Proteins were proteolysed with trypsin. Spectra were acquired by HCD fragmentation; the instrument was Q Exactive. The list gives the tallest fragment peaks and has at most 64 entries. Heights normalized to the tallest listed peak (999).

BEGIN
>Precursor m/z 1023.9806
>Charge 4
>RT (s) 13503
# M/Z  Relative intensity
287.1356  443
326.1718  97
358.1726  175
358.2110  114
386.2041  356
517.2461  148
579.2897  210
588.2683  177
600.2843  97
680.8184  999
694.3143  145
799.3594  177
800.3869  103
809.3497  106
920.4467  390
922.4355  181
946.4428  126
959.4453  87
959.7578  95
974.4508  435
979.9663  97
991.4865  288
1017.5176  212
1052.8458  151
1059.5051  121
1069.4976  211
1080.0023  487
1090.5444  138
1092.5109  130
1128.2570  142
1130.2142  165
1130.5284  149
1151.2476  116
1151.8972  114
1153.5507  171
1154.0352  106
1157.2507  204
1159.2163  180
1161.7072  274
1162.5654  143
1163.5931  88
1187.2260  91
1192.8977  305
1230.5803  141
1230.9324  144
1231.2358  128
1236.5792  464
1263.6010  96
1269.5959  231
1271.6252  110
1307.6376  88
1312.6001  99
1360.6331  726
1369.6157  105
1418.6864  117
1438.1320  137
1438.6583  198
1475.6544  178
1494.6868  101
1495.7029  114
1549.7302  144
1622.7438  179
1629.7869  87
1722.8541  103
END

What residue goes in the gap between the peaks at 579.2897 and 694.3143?
It works out to 115.0246, which fits aspartate (D) (residue mass 115.0269).

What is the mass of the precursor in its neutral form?
4091.893 Da, from (m/z − 1.00728) × 4.

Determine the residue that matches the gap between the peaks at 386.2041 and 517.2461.
The separation is 131.0420, consistent with methionine (M) at residue mass 131.0405.

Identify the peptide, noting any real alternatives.
GTQVMTSLTSVLHDSTEFPNPEVFDPGHFLDDNGNFK
How sure: 0.99
Close rivals: none

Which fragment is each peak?
680.8184 -> y12++; 1360.6331 -> y12+; 1080.0023 -> y19++; 1236.5792 -> y33+++; 287.1356 -> b3+; 974.4508 -> y17++; 386.2041 -> b4+; 1192.8977 -> y32+++; 1269.5959 -> y34+++; 1069.4976 -> y9+; 579.2897 -> y5+; 922.4355 -> y8+; 1159.2163 -> y31+++; 1622.7438 -> y14+; 1475.6544 -> y13+; 588.2683 -> int(PEVFD); 1153.5507 -> y20++; 1130.2142 -> y30+++; 517.2461 -> b5+; 694.3143 -> y6+; 1438.1320 -> y25++; 1092.5109 -> y29+++; 358.2110 -> a4+; 809.3497 -> y7+; 1369.6157 -> y24++; 800.3869 -> b8-H2O+; 1494.6868 -> y26++; 326.1718 -> int(PEV); 600.2843 -> b6-H2O+; 1263.6010 -> y11+; 959.4453 -> b18-NH3++

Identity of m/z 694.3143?
The m/z 694.3143 peak is y6+, meaning the last 6 residues (DNGNFK), charge 1+.

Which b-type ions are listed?
b3, b4 and b5.

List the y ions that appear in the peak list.
y5, y6, y7, y8, y9, y11, y12, y13, y14, y17, y19, y20, y24, y25, y26, y29, y30, y31, y32, y33 and y34.

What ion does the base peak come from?
m/z 680.8184: y12++, the last 12 residues (PGHFLDDNGNFK), charge 2+.